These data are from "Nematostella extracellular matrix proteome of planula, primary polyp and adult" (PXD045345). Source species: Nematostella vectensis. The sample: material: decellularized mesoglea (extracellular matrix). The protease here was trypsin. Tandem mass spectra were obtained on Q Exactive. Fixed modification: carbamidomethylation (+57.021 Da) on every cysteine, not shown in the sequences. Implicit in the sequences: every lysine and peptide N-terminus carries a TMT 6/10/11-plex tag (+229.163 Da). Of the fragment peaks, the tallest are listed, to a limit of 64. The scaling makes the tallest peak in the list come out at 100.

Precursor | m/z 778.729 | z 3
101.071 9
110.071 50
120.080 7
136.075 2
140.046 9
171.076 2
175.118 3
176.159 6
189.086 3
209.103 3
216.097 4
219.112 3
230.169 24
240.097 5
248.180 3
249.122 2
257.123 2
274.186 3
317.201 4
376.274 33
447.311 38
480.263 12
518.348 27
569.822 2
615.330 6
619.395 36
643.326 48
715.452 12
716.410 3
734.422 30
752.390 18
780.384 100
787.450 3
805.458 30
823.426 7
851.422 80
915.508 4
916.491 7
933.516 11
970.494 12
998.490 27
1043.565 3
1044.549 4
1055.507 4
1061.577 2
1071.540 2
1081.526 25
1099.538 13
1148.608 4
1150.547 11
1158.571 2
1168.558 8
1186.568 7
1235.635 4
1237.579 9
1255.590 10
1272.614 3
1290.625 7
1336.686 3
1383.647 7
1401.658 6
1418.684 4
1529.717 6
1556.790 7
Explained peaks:
- y1+ +K, 376.274
- y2+ +A, 447.311
- y3+ +A, 518.348
- y4+ +T, 619.395
- y5+ +D, 734.422
- y6+ +A, 805.458
- y7+ +Q, 933.516
- y8+ +Q, 1061.577
- y9+ +S, 1148.608
- y10+ +S, 1235.635
- y11+ +T, 1336.686
- b1+ +S, 317.201
- b2+ +Y, 480.263
- b3+ +Y, 643.326
- b4+ +H, 780.384
- b5+ +A, 851.422
- b6+ +F, 998.490
- b7+ +T, 1099.538
- b8+ +S, 1186.568
- b10+ +SQ, 1401.658
- b11+ +Q, 1529.717
- y5-H2O+, 716.410
- y6-H2O+, 787.450
- y7-H2O+, 915.508
- y7-NH3+, 916.491
- y8-H2O+, 1043.565
- y8-NH3+, 1044.549
- b7-H2O+, 1081.526
- b8-H2O+, 1168.558
- b9-H2O+, 1255.590
- b10-H2O+, 1383.647
- a3+, 615.330
- a4+, 752.390
- a5+, 823.426
- a6+, 970.494
- a7+, 1071.540
- a8+, 1158.571
- internal TS-H2O, 171.076
- internal TS, 189.086
- internal HA, 209.103
- internal SQ, 216.097
- internal AF, 219.112
- internal FT, 249.122
- internal QQ, 257.123
- imm Q, 101.071
- imm H, 110.071
- imm F, 120.080
- imm Y, 136.075
- tag ion, 230.169
Rank 1: SYYHAFTSSQQADTAAK
Estimated confidence: very strong
Other contenders: -
PTMs: only the fixed ones; Elemental formula: C98[13C]8H158N24[15N]2O33; Calculated monoisotopic mass: 2333.1694 Da; Bond coverage: 16 of 16; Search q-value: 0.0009; Protein's organism: Nematostella vectensis; Neutral mass: 2333.165 Da; Specificity: one end was not made by the enzyme; Order not shown by the fragments: none